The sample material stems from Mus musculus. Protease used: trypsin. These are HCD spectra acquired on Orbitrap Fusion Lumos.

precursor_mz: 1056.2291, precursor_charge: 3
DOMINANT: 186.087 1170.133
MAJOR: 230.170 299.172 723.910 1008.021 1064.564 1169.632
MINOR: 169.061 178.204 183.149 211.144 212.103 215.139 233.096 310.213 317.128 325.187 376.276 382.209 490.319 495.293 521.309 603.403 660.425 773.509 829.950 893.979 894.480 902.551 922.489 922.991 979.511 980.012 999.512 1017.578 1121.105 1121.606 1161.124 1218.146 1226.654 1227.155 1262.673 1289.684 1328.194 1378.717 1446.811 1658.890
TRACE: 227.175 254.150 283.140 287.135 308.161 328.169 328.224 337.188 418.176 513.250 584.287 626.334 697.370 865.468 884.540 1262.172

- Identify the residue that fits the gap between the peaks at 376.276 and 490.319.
  Gap: 114.043 | Match: asparagine (N) | Residue mass: 114.043

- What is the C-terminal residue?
  K = lysine.

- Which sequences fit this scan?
  GQILTMANPIIGNGGAPDTTARDELGLNK(+229.16)
Confidence: 99%

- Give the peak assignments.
  b2-NH3+ 169.061, internal-PI-CO 183.149, b2+ 186.087, internal-PI 211.144, internal-NP 212.103, internal-LT 215.139, internal-IL 227.175, whole tag 230.170, internal-TM 233.096, internal-ANP 283.140, b3+ 299.172, internal-ILT-H2O 310.213, internal-MAN 317.128, internal-NPI 325.187, internal-ILT 328.224, y1+ 376.276, internal-TMAN 418.176, y2+ 490.319, b5-H2O+ 495.293, y3+ 603.403, b6-H2O+ 626.334, y4+ 660.425, b7-H2O+ 697.370, y11++ 723.910, y5+ 773.509, y13++ 829.950, y14++ 865.468, y6-H2O+ 884.540, y15++ 893.979, y15++ iso1 894.480, y6+ 902.551, y16++ 922.489, y16++ iso1 922.991, y17++ 979.511, y17++ iso1 980.012, y18-NH3++ 999.512, y18++ 1008.021, y7+ 1017.578, y19++ 1064.564, y20++ 1121.105, y20++ iso1 1121.606, y21-NH3++ 1161.124, y21++ 1169.632, y21++ iso1 1170.133, y22-NH3++ 1218.146, y22++ 1226.654, y22++ iso1 1227.155, y23++ 1262.172, y11+ 1446.811, y13+ 1658.890